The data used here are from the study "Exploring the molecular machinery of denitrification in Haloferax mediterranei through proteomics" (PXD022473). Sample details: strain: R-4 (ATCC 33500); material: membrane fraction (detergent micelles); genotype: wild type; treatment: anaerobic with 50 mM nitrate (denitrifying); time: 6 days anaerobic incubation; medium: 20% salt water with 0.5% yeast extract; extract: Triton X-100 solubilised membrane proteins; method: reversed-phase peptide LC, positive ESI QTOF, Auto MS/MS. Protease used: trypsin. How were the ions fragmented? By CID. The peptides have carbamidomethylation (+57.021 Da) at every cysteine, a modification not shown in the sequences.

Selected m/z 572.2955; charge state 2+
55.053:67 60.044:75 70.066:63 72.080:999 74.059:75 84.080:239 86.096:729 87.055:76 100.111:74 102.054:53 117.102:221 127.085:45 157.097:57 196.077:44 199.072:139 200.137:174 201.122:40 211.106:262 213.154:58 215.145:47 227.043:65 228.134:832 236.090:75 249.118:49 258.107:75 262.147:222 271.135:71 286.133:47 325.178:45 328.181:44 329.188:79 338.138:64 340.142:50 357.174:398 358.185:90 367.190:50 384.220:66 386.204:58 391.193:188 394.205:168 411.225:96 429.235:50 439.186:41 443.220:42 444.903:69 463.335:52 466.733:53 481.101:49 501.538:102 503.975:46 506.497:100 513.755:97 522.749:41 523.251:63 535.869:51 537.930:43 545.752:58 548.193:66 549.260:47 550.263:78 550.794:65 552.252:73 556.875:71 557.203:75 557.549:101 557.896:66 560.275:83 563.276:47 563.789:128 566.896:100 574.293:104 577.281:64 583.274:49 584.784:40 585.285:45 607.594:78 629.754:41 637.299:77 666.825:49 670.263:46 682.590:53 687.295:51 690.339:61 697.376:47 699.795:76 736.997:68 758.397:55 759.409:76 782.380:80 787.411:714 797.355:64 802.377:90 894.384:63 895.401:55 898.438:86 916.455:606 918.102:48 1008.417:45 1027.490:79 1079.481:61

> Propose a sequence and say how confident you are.
VQEPLWESR (99%)

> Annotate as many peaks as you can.
m/z 60.044: S immonium
m/z 70.066: P immonium
m/z 72.080: V immonium
m/z 86.096: L/I immonium
m/z 102.054: E immonium
m/z 200.137: a2
m/z 211.106: b2-NH3
m/z 228.134: b2
m/z 258.107: internal QE
m/z 262.147: y2
m/z 329.188: a3
m/z 357.174: b3
m/z 391.193: y3
m/z 394.205: y6^2+
m/z 513.755: y8-H2O^2+
m/z 522.749: y8^2+
m/z 563.789: precursor-NH3^2+
m/z 577.281: y4
m/z 787.411: y6
m/z 898.438: y7-H2O
m/z 916.455: y7
m/z 1027.490: y8-NH3

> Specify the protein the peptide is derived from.
Dimethyl sulfoxide reductase (dmsA, I3R6N6), residues 574 to 582.

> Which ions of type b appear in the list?
b2 and b3.

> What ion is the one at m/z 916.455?
At m/z 916.455 the ion is y7, which denotes the last 7 residues (EPLWESR), charge 1+.